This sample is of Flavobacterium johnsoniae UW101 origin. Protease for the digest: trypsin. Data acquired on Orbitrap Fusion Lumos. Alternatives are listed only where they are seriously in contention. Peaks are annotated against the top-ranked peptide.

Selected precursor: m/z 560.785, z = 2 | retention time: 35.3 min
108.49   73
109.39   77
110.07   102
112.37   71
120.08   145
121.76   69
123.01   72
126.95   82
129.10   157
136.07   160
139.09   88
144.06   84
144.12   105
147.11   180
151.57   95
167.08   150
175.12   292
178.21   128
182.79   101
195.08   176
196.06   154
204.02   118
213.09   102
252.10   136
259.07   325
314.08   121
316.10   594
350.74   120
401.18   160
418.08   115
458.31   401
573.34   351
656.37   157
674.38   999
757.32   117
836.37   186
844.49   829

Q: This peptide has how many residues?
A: Residues: 10.

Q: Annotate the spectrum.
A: 175.12 = y1, 458.31 = y4, 573.34 = y5, 674.38 = y6, 844.49 = y8, 656.37 = y6-H2O, 213.09 = b2-CH4SO, 259.07 = b2-H2O, 316.10 = b3-H2O

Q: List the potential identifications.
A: EM[+15.9949]GLTDGLIR [0.99]

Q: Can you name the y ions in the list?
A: y1, y4, y5, y6 and y8.

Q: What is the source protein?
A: Cystathionine gamma-synthase (Fjoh_2131, A5FI08), residues 365 to 374.

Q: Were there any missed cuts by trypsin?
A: Zero.

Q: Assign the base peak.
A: Ion: y6. m/z: 674.38. Corresponds to the last 6 residues (TDGLIR), charge 1+.